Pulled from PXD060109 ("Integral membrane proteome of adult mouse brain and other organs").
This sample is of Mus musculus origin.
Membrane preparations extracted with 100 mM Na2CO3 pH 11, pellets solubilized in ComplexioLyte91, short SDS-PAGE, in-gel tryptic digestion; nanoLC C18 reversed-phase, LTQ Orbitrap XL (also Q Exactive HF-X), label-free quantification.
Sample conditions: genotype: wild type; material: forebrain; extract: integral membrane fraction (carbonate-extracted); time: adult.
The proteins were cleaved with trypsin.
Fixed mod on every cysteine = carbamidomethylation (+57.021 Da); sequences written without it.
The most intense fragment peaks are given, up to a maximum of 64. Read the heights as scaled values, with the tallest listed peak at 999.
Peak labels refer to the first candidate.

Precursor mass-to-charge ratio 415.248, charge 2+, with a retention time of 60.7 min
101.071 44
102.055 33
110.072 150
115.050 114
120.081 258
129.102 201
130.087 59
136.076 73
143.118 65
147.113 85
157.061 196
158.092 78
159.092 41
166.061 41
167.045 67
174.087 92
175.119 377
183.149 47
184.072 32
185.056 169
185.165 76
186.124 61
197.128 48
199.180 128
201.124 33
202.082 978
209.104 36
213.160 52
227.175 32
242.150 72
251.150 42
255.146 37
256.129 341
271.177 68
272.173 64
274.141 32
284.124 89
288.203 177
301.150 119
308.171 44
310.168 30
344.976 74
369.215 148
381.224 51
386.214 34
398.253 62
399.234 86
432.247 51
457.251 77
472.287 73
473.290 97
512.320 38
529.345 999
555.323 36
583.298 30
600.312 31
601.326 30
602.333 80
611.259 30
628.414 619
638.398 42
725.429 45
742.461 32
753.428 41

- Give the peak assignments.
  529.345	y4+
202.082	b2+
628.414	y5+
175.119	y1+
288.203	y2+
185.056	b2-NH3+
301.150	b3+
174.087	a2+
284.124	b3-NH3+
399.234	y3-NH3+
158.092	y1-NH3+
185.165	VL-CO internal
242.150	LQ internal
271.177	y2-NH3+
398.253	y3-H2O+
213.160	VL internal
725.429	y6-NH3+
101.071	imm(Q)
512.320	y4-NH3+
742.461	y6+
184.072	b2-H2O+

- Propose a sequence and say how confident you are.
  #1 SNVLQLR: 99%

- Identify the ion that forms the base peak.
  The ion observed at m/z 529.345 is y4+. It represents the last 4 residues (LQLR), charge 1+.

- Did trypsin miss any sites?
  Missed cleavages: none.

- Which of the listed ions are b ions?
  b2 and b3.

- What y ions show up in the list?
  y1, y2, y4, y5 and y6.